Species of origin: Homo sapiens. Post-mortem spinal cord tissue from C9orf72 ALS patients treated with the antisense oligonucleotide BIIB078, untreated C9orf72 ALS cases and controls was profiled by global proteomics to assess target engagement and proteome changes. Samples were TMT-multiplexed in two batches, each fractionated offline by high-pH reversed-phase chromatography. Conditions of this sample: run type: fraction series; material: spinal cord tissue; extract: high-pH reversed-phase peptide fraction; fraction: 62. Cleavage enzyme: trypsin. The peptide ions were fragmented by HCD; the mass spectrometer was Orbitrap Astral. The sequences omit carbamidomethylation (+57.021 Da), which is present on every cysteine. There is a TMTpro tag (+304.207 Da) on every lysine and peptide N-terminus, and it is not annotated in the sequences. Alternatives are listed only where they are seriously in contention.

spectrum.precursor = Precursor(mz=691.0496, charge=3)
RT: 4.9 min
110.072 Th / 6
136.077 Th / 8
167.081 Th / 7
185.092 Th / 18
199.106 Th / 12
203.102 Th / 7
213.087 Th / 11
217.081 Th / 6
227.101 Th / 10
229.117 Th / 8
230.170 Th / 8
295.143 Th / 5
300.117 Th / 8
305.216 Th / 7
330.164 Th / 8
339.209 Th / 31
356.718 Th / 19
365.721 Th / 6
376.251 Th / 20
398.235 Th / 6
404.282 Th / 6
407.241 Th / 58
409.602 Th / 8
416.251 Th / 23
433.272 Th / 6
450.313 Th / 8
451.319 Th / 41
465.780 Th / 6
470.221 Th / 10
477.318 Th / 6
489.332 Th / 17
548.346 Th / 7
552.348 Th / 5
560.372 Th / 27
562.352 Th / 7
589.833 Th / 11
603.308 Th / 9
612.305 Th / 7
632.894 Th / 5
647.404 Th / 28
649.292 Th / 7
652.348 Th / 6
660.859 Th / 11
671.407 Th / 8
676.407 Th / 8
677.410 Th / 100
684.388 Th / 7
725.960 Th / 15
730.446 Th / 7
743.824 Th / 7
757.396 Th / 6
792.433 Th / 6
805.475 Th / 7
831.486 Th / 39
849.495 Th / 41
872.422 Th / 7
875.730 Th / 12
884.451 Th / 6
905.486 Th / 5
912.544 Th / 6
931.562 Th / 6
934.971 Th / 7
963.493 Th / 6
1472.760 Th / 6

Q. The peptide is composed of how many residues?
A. A total of 14 residues.

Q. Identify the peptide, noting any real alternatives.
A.
#1 AIASTTVETTDPEK	99%

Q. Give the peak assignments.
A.
m/z 451.319: y1
m/z 677.410: y3
m/z 339.209: y3 2+
m/z 792.433: y4
m/z 376.251: b1
m/z 489.332: b2
m/z 560.372: b3
m/z 647.404: b4
m/z 849.495: b6
m/z 562.352: y2-H2O
m/z 603.308: y8-NH3 2+
m/z 730.446: b5-H2O
m/z 831.486: b6-H2O
m/z 185.092: DP-CO internal
m/z 199.106: PE-CO internal
m/z 203.102: TT internal
m/z 213.087: DP internal
m/z 217.081: TD internal
m/z 227.101: PE internal
m/z 229.117: VE internal
m/z 330.164: TVE internal

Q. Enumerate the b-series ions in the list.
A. b1, b2, b3, b4 and b6.

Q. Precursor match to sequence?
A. Using the theoretical m/z of 691.0520, one obtains an error of -3.5 ppm.

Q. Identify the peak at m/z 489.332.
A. Ion b2 is the peak at m/z 489.332: the first 2 residues (AI), charge 1+.

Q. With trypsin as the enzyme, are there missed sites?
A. There are none.